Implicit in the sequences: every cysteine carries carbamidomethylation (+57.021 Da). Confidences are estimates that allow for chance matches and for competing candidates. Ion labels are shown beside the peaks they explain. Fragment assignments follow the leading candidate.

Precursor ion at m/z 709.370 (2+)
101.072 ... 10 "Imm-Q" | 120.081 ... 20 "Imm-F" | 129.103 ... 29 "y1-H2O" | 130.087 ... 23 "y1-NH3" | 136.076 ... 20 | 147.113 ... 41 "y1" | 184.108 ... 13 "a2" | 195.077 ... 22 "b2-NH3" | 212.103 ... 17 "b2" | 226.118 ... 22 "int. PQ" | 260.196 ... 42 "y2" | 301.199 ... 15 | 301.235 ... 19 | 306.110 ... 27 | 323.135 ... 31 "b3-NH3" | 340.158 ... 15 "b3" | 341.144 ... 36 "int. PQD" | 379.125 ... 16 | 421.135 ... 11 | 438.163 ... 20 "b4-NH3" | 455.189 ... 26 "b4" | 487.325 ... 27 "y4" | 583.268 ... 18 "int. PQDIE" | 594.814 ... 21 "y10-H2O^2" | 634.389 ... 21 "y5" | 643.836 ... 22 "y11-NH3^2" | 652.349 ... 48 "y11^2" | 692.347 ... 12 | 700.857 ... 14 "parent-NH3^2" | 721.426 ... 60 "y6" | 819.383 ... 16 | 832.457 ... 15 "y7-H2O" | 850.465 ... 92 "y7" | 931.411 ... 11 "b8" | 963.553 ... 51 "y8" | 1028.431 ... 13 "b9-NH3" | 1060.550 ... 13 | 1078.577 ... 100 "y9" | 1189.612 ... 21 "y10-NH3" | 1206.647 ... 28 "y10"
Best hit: NPQDIESFNILK (prob. 0.99)
Mods: none
Bond coverage: 10 of 11
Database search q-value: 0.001
Protein match: Outer membrane protein (PBR_0332, D8DXY3)
Measured neutral mass: 1416.725 Da
Cleavage: one end was not made by the enzyme
Order not fixed by the main ion series: N9-I10

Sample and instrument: The specimen is from Segatella baroniae B14. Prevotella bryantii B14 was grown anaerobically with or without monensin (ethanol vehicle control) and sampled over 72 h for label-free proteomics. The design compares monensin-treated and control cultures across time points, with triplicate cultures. The protease used was trypsin. Recorded with HCD fragmentation (instrument: Q Exactive HF).